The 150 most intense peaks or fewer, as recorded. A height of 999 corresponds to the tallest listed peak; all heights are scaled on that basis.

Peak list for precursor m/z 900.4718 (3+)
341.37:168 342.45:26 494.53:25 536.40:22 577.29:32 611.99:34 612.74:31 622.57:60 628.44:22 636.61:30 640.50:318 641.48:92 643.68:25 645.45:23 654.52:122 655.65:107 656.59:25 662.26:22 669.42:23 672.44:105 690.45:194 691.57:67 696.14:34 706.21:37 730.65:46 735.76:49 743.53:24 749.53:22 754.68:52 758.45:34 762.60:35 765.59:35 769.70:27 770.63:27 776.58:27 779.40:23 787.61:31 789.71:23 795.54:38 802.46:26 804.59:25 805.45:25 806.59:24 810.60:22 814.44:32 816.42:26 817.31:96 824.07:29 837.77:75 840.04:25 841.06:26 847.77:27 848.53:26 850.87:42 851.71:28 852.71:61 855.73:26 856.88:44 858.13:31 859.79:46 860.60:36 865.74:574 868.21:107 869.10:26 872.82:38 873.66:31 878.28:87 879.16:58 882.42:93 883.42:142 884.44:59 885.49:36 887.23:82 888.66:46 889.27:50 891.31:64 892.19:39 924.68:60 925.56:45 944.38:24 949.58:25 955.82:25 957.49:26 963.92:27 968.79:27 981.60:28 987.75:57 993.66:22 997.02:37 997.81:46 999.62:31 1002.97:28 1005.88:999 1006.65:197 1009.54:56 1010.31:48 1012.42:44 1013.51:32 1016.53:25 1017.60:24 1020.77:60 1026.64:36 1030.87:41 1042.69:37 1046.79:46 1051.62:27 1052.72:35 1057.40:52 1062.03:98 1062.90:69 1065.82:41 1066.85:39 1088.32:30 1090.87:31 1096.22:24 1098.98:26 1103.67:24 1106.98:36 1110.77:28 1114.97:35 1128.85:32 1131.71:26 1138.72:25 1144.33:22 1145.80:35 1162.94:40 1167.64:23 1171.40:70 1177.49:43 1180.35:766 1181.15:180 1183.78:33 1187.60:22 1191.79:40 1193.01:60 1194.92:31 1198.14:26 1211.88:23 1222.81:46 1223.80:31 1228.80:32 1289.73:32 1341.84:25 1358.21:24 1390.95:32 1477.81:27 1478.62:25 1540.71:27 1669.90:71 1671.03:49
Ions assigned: 341.37 = y3 +PPK | 669.42 = y6 +SQL | 1222.81 = y11 | 1005.88 = y18++ | 1062.03 = y19++ +L | 577.29 = b6 | 690.45 = b7 +L | 1289.73 = b12 | 1477.81 = b14 +TS | 1180.35 = b22++ | 672.44 = b7-H2O | 691.57 = b7 13C | 1223.80 = y11 13C | 1478.62 = b14 13C
Sequences that fit:
* ASSTTELPPEYLTSPLSQQSQLPPK - 90%
PTMs: none; Formula: C119H191N29O42; Explained intensity: 29%; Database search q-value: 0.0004; Source protein: Hepatocyte growth factor-regulated tyrosine kinase substrate (Hgs, Q99LI8); Measured neutral mass: 2698.394 Da

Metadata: Taxon: Mus musculus. Proteolysis: trypsin. Instrument: LTQ Orbitrap, CID. Low-resolution MS/MS; allow 0.5 m/z on fragment masses.